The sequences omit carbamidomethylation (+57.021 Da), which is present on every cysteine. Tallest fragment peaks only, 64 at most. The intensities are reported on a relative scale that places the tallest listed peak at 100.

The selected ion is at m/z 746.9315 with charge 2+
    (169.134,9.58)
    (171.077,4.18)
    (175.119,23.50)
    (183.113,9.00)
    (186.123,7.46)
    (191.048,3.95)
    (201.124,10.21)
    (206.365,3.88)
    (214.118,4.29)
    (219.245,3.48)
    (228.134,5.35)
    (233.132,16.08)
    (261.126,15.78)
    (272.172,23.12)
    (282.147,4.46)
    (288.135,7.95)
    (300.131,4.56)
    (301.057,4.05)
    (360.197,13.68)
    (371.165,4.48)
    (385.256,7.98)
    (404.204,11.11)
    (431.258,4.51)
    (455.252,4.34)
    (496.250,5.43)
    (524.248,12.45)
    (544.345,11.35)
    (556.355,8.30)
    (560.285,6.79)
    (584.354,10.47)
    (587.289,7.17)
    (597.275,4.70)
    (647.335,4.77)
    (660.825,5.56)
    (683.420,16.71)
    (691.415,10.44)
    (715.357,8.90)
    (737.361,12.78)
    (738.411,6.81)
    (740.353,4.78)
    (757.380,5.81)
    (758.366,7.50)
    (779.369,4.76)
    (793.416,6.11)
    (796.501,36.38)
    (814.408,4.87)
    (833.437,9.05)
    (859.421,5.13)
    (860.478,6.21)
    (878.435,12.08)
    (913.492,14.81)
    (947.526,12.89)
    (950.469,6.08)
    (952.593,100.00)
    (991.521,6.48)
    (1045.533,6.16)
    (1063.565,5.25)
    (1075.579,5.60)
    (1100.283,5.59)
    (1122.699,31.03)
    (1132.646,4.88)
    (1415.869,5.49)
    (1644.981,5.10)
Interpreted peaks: 175.119 y1 +R, 272.172 y2 +P, 385.256 y3 +L, 584.354 y5 +AQ, 683.420 y6 +V, 796.501 y7 +I, 952.593 y9 +GV, 1122.699 y11 +GI, 371.165 b4, 524.248 b6-17, 793.416 b9-17, 738.411 parent-17(2+), 228.134 internal-GIG, 300.131 internal-GNQ
Top candidate: AGNQGIGVIVAQLPR [99%]
Chemical formula: C65H113N21O19; Error: -2.5 ppm; Share of listed intensity explained: 44%; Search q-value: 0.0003; Source protein: Small ribosomal subunit biogenesis GTPase RsgA (rsgA, Q9HUL3); Protein positions: 88-102; Species: Pseudomonas aeruginosa; Precursor neutral mass: 1491.848 Da

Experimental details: The analysed material came from Pseudomonas aeruginosa BWHPSA046. Sample details: strain: PAO1; material: total cell lysate; extract: streptavidin enrichment of desthiobiotin-clicked proteins. Peptides were generated by digestion with trypsin. Source instrument: Q Exactive Plus. Where isotope peaks gave a fragment's charge, it was converted to its singly charged m/z.